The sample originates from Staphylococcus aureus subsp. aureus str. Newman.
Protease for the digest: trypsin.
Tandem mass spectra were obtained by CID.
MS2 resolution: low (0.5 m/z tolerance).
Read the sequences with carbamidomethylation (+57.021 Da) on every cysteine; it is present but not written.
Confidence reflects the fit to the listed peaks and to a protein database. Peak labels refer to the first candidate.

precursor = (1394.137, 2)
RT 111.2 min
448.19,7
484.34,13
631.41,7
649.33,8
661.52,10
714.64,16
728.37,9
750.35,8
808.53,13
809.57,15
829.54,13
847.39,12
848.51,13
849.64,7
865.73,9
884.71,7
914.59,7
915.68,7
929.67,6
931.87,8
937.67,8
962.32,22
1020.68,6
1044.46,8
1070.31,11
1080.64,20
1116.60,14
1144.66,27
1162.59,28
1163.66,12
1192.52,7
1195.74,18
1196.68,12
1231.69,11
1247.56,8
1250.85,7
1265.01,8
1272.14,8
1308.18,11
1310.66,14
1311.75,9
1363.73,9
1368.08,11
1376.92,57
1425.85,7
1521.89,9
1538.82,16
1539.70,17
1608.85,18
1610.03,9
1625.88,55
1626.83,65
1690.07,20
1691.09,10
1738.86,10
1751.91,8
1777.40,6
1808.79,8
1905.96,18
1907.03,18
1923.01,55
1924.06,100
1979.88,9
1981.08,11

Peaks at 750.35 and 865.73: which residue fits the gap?
A residue mass of 115.03, that of aspartate (D), matches the observed gap of 115.38.

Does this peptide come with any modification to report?
Negative.

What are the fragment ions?
mz,ion
448.19,y4
661.52,y6
808.53,y7
1080.64,y10
1195.74,y11
1310.66,y12
1538.82,y14
1625.88,y15
1738.86,y16
1923.01,y18
1070.31,y20²⁺
1265.01,y23²⁺
1308.18,y24²⁺
649.33,b6
750.35,b7
865.73,b8
1162.59,b11
1363.73,b13
1979.88,b19
1608.85,y15-NH3
1808.79,y17-NH3
1905.96,y18-NH3
631.41,b6-H2O
847.39,b8-H2O
1144.66,b11-H2O
1231.69,b12-H2O
962.32,y18²⁺ or b9
1163.66,b11 13C
1196.68,y11 13C
1311.75,y12 13C
1539.70,y14 13C
1610.03,y15-NH3 13C
1626.83,y15 13C
1907.03,y18-NH3 13C
1981.08,b19 13C

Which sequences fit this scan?
1. ATSLFETDPSISNNDDSGQFNVVDSK - secure

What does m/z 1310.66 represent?
At m/z 1310.66 the ion is y12, which denotes the last 12 residues (DDSGQFNVVDSK), charge 1+.

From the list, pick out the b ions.
b6, b7, b8, b11, b13 and b19.

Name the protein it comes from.
N-acetylmuramoyl-L-alanine amidase domain protein (NWMN_2543, A0A0H3KJ61), residues 293 to 318.

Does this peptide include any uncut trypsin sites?
The peptide contains none.